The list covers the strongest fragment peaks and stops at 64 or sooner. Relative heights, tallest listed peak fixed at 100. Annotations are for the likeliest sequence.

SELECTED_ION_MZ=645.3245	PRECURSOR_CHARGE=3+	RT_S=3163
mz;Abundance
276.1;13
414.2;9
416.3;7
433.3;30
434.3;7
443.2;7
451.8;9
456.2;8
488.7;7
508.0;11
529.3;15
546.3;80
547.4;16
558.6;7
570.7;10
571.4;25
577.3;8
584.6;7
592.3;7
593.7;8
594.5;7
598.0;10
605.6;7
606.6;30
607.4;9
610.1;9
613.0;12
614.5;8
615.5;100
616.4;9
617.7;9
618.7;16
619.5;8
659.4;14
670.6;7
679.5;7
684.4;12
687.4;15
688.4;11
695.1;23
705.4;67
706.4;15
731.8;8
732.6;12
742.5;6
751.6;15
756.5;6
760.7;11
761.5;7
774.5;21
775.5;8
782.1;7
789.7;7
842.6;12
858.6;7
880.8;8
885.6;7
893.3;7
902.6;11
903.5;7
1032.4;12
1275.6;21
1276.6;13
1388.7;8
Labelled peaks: y_10++ = 615.5, y_4 = 546.3, b_7 = 705.4, y_10-H2O++ = 606.6, y_3 = 433.3, b_13++ = 695.1, b_12 = 1275.6, y_6 = 774.5, y_4 M+1 = 547.4, b_7-H2O = 687.4, y_4-NH3 = 529.3, b_7 M+1 = 706.4, b_14++ = 751.6, y_5 = 659.4, y_2 = 276.1, b_12 M+1 = 1276.6, b_10 = 1032.4, y_12++ = 760.7, y_7 = 902.6, b_5 = 414.2, y_7++ = 451.8, y_6 M+1 = 775.5, b_6 = 577.3, b_16++ = 880.8, b_13 = 1388.7, b_9-H2O++ = 443.2, y_3-NH3 = 416.3, y_11++ = 679.5, b_9 = 903.5, y_3 M+1 = 434.3, y_6-H2O = 756.5, b_14-H2O++ = 742.5
Assignment: IGAGDYQPTEQDILR(cit)TR
Chance of being right: 0.90
Modifications: citrullination on R15
Monoisotopic mass: 1932.9541 Da
Error: -1.3 ppm
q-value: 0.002
Source protein: Guanine nucleotide-binding protein G(o) subunit alpha (Gnao1, P18872)
Species: Mus musculus
Residues the ladder does not order: I1-D5, P8-T9

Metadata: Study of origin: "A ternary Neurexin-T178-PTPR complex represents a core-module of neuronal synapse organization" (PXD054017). The study's record names Mus musculus and Rattus norvegicus. Brain or neuron membrane fractions solubilized in CL-91, affinity-purified, run briefly on SDS-PAGE, lanes cut in two sections, in-gel trypsin digest; nanoLC C18, acetic acid/acetonitrile gradient, Orbitrap Elite (CID top10) or Q Exactive HF-X (HCD top25), positive mode. The enzyme used for digestion was trypsin. Fragmentation was carried out by CID. Low-resolution MS/MS; allow 0.5 m/z on fragment masses.